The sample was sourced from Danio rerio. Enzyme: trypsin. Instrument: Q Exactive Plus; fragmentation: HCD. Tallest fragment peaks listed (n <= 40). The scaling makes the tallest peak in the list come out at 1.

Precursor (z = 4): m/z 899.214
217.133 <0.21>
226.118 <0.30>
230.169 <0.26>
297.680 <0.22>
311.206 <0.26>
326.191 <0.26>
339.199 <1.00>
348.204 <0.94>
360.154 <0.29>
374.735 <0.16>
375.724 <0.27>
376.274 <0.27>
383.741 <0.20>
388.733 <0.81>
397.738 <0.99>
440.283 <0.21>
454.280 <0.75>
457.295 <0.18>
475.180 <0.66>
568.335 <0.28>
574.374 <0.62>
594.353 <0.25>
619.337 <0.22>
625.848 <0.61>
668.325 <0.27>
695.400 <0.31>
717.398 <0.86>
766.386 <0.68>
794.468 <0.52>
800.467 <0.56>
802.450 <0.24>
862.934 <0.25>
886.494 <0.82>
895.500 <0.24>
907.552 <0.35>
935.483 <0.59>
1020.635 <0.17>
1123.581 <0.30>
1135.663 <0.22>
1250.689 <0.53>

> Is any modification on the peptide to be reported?
Yes. Reportable: a TMT 6/10/11-plex tag on the N-terminus, phosphorylation on S23 and a TMT 6/10/11-plex tag on K28.

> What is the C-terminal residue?
Lysine, K.

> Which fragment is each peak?
- 376.274: y1 +K(tmt)
- 574.374: y3 +PT
- 800.467: y5 +PE
- 668.325: y9^2
- 766.386: y11^2 +PV
- 935.483: y15^2
- 457.295: b2 +(tmt)-IN
- 594.353: b3 +H
- 297.680: b3^2
- 695.400: b4 +T
- 348.204: b4^2
- 794.468: b5 +V
- 397.738: b5^2
- 907.552: b6 +I
- 454.280: b6^2
- 1020.635: b7 +L
- 1135.663: b8 +D
- 568.335: b8^2
- 1250.689: b9 +D
- 625.848: b9^2
- 862.934: b13^2
- 619.337: y9-H3PO4^2
- 717.398: y11-H3PO4^2
- 802.450: y13-H3PO4^2
- 886.494: y15-H3PO4^2
- 339.199: b4-H2O^2
- 388.733: b5-H2O^2
- 226.118: internal-PAG
- 360.154: internal-DPF
- 475.180: internal-DDPF
- 230.169: cleaved tag

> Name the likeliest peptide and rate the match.
(tmt)-INHTVILDDPFDDPAGLPVPDRS(ph)PEPTK(tmt)
How sure: very strong, 99%
Other possibilities: nothing close

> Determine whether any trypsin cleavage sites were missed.
The sequence shows 1: after R22.